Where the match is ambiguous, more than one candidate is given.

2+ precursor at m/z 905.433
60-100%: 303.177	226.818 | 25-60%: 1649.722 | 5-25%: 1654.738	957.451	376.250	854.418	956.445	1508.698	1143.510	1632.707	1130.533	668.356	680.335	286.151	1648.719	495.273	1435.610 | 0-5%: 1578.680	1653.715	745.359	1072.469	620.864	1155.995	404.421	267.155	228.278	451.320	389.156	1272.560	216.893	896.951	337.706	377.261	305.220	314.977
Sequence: (+304.21)-AYEADFEVYDQR
Posterior probability: 90%
Mods: a TMTpro tag on the N-terminus; Monoisotopic mass: 1808.8542 Da; Matched intensity: 41%; Bonds covered: 5 of 11; From protein: Transcriptional regulator, AraC family (araC, Q6MPN7); Protein positions: 134-145; Species: Bdellovibrio bacteriovorus; Measured neutral mass: 1808.851 Da
Ion assignments: 303.177 y2 | 680.335 y5 | 956.445 y7 | 376.250 b1 | 668.356 b3 | 854.418 b5 | 1130.533 b7 | 286.151 y2-NH3

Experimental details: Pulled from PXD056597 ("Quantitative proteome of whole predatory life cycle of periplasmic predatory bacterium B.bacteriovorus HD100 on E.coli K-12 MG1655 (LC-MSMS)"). Organism: Bdellovibrio bacteriovorus HD100. enzyme=trypsin. Instrument of acquisition: Orbitrap Fusion Lumos.